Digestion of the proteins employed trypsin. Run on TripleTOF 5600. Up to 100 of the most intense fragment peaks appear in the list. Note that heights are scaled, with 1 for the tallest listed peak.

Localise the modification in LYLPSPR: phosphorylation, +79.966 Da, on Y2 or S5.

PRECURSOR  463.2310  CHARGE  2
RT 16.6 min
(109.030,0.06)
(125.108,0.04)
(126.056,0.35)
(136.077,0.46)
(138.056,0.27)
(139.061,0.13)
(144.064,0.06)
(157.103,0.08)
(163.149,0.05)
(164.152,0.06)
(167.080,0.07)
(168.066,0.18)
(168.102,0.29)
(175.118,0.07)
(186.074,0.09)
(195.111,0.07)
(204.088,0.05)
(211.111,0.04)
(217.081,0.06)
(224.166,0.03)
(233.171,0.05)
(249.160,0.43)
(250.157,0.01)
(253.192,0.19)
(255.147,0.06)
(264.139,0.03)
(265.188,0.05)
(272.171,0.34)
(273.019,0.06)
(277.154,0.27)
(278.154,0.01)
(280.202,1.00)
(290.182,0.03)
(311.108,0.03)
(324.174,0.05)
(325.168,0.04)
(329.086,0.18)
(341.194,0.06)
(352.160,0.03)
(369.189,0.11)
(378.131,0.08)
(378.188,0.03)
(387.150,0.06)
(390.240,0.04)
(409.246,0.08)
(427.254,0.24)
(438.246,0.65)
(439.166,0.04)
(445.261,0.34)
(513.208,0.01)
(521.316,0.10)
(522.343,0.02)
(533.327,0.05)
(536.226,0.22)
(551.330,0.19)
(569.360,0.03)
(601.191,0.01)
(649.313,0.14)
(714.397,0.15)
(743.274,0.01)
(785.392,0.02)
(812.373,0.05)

S5, not Y2, is consistent with b2+ at 277.154, y4+ at 536.226 and y5+ at 649.313. S5 is the site: LYLPS(ph)PR.

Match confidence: near certain, 98%
Peak identities:
136.077	imm(Y)
175.118	y1+
249.160	a2+
255.147	y2-NH3+
272.171	y2+
277.154	b2+
341.194	y3-H3PO4+
390.240	b3+
438.246	y4-H3PO4+
439.166	y3+
536.226	y4+
551.330	y5-H3PO4+
649.313	y5+
714.397	y6-H3PO4+
812.373	y6+